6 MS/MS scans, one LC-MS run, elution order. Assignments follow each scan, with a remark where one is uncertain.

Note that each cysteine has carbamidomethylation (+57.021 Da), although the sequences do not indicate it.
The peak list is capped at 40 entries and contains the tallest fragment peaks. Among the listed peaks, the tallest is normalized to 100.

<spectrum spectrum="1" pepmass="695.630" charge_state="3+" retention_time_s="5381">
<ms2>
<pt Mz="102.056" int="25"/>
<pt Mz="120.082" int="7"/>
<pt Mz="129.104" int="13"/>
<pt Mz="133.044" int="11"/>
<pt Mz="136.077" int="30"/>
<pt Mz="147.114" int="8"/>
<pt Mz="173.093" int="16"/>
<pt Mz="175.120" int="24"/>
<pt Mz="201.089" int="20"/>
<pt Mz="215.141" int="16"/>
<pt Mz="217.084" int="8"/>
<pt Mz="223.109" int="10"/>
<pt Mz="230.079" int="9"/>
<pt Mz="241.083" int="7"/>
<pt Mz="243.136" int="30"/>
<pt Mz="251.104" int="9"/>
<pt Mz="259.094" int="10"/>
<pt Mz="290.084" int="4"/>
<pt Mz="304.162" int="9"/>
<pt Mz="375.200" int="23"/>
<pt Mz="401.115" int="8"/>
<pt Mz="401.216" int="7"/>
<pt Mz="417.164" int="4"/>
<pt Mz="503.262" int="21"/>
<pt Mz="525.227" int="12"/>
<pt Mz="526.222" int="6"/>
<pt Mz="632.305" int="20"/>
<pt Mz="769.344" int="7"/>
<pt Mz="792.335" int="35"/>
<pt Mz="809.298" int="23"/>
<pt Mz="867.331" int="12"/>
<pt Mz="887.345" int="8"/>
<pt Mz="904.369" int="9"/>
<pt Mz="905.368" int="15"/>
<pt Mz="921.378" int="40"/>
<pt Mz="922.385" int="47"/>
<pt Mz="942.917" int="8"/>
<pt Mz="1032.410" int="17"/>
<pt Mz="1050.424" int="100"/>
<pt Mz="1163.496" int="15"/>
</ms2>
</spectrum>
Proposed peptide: YSEEAN[+0.9840]NLIEECEQAER
Confidence: 0.55
Alternative assignments: YSEEANN[+0.9840]LIEECEQAER, 0.40
Ions assigned (best match): 102.056 -> immonium E, 133.044 -> immonium C(cam), 136.077 -> immonium Y, 173.093 -> int(EA-CO), 175.120 -> y1, 201.089 -> int(EA), 215.141 -> int(IE-CO), 217.084 -> int(SE), 223.109 -> a2, 230.079 -> int(N[+0.9840]N), 241.083 -> int(EE-H2O), 243.136 -> int(IE), 251.104 -> b2, 259.094 -> int(EE), 290.084 -> int(EC), 304.162 -> y2, 375.200 -> y3, 417.164 -> int(SEEA), 503.262 -> y4, 632.305 -> y5, 792.335 -> y6, 809.298 -> b7, 904.369 -> b8-H2O, 905.368 -> b8-NH3, 921.378 -> y7, 922.385 -> b8, 1032.410 -> y8-H2O, 1050.424 -> y8, 1163.496 -> y9

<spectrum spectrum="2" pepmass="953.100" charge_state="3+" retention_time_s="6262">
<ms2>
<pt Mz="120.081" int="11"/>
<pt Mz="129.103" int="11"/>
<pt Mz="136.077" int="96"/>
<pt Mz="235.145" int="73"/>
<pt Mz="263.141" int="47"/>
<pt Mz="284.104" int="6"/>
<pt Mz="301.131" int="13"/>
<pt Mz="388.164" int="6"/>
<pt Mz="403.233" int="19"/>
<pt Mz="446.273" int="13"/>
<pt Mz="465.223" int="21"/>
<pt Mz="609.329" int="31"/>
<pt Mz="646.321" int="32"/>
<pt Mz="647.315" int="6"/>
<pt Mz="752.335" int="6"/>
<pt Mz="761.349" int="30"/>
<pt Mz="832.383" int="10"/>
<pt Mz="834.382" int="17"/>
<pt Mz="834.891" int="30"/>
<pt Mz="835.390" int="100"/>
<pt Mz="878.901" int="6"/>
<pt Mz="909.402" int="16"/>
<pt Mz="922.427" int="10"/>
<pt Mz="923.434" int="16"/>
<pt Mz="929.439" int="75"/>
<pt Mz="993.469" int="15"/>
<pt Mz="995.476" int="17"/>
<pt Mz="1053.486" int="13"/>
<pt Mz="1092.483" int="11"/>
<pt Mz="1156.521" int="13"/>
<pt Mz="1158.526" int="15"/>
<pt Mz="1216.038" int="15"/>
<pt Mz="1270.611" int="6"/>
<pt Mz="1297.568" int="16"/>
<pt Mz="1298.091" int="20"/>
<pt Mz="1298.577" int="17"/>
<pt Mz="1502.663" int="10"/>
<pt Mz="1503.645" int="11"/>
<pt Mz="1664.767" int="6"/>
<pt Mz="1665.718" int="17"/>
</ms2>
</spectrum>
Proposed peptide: VYYDGTVEQHPFGEAAYPADGADAGQK as its M+1 isotope
Confidence: 0.90
Ions assigned: 120.081 -> immonium F, 129.103 -> y1-H2O, 136.077 -> immonium Y, 235.145 -> a2, 263.141 -> b2, 403.233 -> y4, 465.223 -> y10++, 646.321 -> y7, 761.349 -> y8, 832.383 -> y9, 909.402 -> b8-H2O, 929.439 -> y10, 1158.526 -> y23++, 1216.038 -> y24++, 1297.568 -> y25++, 1664.767 -> y17

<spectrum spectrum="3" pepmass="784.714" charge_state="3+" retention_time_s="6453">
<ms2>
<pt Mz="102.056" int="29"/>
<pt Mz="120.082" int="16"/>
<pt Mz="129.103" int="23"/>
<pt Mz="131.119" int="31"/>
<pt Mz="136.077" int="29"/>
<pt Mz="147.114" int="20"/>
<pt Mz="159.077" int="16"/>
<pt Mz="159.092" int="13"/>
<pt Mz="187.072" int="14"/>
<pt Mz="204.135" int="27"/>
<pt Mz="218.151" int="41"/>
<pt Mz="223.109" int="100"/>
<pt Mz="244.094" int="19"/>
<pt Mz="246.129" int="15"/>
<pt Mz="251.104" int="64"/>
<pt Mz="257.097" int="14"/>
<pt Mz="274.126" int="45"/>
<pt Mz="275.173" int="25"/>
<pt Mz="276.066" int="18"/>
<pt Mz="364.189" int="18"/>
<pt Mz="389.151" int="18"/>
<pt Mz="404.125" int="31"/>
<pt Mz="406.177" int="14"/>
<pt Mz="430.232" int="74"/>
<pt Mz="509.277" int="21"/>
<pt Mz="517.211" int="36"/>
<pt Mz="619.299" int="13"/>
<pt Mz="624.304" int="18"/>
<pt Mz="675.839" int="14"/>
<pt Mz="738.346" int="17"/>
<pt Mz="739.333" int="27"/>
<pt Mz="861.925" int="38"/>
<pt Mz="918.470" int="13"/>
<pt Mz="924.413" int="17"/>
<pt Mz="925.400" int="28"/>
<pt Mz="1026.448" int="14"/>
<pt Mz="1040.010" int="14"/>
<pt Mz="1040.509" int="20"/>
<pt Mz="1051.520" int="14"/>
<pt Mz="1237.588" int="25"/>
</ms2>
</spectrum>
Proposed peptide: ICDQISDAVLDAHLQQDPDAK
Confidence: 0.90
Ions assigned: 129.103 -> y1-H2O, 147.114 -> y1, 218.151 -> y2, 246.129 -> a2, 274.126 -> b2, 389.151 -> b3, 404.125 -> int(CDQ), 430.232 -> y4, 517.211 -> b4, 619.299 -> y11++, 675.839 -> y12++, 861.925 -> y16++, 918.470 -> y17++, 1040.010 -> y19++, 1040.509 -> y19++ isotope, 1051.520 -> y9, 1237.588 -> y11

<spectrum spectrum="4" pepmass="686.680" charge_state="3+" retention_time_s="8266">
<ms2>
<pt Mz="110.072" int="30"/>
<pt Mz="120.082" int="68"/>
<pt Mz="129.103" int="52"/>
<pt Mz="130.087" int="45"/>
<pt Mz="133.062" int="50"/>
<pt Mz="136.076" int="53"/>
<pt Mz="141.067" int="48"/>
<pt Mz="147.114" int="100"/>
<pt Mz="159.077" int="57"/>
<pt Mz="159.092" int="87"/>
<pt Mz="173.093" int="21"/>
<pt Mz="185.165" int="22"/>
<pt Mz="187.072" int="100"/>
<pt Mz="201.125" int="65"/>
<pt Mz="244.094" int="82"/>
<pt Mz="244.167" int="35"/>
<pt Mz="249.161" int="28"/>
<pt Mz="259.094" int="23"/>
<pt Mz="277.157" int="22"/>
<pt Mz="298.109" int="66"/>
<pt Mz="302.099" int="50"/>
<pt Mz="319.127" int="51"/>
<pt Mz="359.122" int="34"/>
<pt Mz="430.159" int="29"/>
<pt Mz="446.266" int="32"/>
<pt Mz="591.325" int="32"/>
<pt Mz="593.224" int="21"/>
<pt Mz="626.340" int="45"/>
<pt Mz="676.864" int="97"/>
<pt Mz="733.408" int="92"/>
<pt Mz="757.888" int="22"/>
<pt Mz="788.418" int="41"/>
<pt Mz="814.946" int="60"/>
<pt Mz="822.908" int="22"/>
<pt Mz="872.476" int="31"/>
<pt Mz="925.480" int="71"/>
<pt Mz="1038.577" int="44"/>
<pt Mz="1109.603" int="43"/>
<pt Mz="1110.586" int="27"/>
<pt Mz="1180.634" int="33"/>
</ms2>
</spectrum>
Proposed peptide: AN[+0.9840]DQYLTAAALHNLDEAVK
Confidence: 0.99
Ions assigned: 110.072 -> immonium H, 129.103 -> y1-H2O, 130.087 -> y1-NH3, 136.076 -> immonium Y, 147.114 -> y1, 159.077 -> a2, 173.093 -> int(TA), 187.072 -> b2, 244.094 -> int(DQ), 249.161 -> int(YL-CO), 277.157 -> int(YL), 302.099 -> b3, 359.122 -> int(N[+0.9840]DQ), 430.159 -> b4, 446.266 -> y4, 593.224 -> b5, 626.340 -> y12++, 676.864 -> y13++, 733.408 -> y14++, 788.418 -> y7, 814.946 -> y15++, 925.480 -> y8, 1038.577 -> y9, 1109.603 -> y10, 1180.634 -> y11

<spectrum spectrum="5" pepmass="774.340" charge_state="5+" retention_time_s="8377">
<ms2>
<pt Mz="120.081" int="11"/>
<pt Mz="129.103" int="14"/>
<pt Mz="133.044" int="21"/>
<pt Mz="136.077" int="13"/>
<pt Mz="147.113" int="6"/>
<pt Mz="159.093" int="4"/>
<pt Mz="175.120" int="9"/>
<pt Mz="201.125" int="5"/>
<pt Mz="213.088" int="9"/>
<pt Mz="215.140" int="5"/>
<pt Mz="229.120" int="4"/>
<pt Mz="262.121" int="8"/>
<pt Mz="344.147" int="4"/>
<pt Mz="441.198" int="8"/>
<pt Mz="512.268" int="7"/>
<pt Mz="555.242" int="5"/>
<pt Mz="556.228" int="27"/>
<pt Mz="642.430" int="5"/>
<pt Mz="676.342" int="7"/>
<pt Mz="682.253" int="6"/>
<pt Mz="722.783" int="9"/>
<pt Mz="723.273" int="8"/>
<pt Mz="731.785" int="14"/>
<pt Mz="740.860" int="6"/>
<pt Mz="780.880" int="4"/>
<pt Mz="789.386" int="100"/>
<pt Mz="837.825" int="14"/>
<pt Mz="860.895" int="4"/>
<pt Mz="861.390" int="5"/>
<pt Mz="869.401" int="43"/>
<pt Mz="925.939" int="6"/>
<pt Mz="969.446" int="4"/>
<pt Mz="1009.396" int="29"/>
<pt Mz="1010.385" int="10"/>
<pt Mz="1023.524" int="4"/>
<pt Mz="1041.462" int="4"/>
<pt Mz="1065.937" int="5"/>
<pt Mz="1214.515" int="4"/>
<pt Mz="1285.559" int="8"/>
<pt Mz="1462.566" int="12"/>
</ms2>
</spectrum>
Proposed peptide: GDACKDDFDHDSVPDIDDICPENVDISETDFRR
Confidence: 0.90
Ions assigned: 120.081 -> immonium F, 133.044 -> immonium C(cam), 175.120 -> y1, 201.125 -> int(IS), 213.088 -> int(PD), 229.120 -> int(DI), 344.147 -> int(DID), 441.198 -> int(PDID), 512.268 -> y8++, 555.242 -> int(PENVD), 556.228 -> int(PDIDD), 676.342 -> y11++, 682.253 -> b12++, 722.783 -> b13-H2O++, 723.273 -> b13-NH3++, 731.785 -> b13++, 740.860 -> y12++, 780.880 -> y13-NH3++, 789.386 -> y13++, 837.825 -> b15++, 860.895 -> y14-NH3++, 861.390 -> y14-NH3++ isotope, 869.401 -> y14++, 925.939 -> y15++, 1009.396 -> b18++, 1023.524 -> y8, 1065.937 -> b19++, 1462.566 -> b13

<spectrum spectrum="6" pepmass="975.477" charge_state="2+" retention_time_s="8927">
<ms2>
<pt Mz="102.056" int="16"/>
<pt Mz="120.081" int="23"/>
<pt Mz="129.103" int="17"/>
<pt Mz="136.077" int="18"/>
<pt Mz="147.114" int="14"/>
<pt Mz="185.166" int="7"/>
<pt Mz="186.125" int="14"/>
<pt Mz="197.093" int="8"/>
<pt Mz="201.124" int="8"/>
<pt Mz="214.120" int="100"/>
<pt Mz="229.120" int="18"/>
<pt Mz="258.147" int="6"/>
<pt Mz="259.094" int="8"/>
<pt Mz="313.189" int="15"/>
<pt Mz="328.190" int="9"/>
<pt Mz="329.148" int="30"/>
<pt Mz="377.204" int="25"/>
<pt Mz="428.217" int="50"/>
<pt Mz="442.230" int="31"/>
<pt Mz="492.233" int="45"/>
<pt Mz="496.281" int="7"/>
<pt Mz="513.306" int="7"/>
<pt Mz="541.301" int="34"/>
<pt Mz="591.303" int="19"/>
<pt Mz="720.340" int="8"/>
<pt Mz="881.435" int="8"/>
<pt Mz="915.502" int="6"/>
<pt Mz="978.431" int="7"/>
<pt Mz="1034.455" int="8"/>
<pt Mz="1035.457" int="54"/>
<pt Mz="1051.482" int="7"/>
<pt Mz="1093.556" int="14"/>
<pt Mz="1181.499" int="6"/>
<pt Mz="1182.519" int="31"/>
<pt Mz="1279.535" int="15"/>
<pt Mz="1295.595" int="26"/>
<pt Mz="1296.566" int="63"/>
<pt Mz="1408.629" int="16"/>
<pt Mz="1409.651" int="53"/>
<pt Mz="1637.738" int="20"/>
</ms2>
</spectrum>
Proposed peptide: VNVDIINFGEEEVN[+0.9840]TEK
Confidence: 0.99
Ions assigned: 102.056 -> immonium E, 120.081 -> immonium F, 129.103 -> y1-H2O, 147.114 -> y1, 186.125 -> a2, 197.093 -> b2-NH3, 201.124 -> int(DI-CO), 214.120 -> b2, 229.120 -> int(DI), 258.147 -> y2-H2O, 259.094 -> int(EE), 313.189 -> b3, 328.190 -> int(VDI), 329.148 -> int(NVD), 377.204 -> y3, 428.217 -> b4, 442.230 -> int(NVDI), 492.233 -> y4, 513.306 -> a5, 541.301 -> b5, 591.303 -> y5, 720.340 -> y6, 915.502 -> b8, 978.431 -> y8, 1035.457 -> y9, 1182.519 -> y10, 1279.535 -> y11-NH3, 1296.566 -> y11, 1409.651 -> y12

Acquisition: Sample species: Homo sapiens. Sample conditions: strain: HMEC; material: cell line. The proteins were cleaved with trypsin. Fragmentation mode: HCD.